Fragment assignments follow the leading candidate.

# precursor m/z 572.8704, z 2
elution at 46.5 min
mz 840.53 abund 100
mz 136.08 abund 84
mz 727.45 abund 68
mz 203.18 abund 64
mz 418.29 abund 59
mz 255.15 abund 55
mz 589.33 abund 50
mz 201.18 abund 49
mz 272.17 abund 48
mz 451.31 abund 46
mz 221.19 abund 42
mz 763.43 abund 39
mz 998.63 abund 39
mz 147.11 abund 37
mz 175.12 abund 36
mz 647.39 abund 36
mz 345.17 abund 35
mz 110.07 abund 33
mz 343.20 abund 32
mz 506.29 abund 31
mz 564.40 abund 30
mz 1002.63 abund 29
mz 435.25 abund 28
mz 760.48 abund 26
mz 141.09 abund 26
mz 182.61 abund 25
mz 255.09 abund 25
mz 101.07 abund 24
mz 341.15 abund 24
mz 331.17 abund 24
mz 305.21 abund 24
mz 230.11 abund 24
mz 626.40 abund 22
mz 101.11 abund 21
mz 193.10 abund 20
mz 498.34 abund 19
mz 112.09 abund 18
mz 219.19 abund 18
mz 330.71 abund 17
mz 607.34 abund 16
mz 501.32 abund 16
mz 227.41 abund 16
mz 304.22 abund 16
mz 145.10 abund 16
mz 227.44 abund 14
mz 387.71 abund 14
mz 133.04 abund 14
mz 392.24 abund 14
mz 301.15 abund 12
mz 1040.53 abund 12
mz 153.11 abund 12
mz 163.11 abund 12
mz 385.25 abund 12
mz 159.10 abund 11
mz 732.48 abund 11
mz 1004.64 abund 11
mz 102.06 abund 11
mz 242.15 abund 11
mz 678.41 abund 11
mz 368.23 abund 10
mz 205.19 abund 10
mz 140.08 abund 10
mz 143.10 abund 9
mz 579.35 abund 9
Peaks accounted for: 175.12 [y1 +R], 272.17 [y2 +P], 385.25 [y3 +L], 498.34 [y4 +L], 626.40 [y5 +Q], 727.45 [y6 +T], 418.29 [b1 +[iTRAQ8plex]-I], 647.39 [b3 +TQ], 760.48 [b4 +L], 255.15 [y2-NH3], 368.23 [y3-NH3], 343.20 [TQL internal], 101.07 [imm. Q], 112.09 [imm. R-NH3]
Candidate sequences:
1. [iTRAQ8plex]-ITQLLPR: 99%
Modifications: an iTRAQ 8-plex tag on the N-terminus; Error: -1.7 ppm; Intensity explained: 27%; Cleavages seen: 6 of 6; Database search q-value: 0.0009; Observed mass: 1143.726 Da; Stretches of unproven order: none

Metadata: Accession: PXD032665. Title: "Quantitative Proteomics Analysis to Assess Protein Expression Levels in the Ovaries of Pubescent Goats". Material from Capra hircus was analysed. Recorded for this sample: strain: Anhui white goat; material: ovary; itraq mix: prepubertal and pubertal ovaries. The peptides come from proteins digested with trypsin. The data come from Q Exactive HF.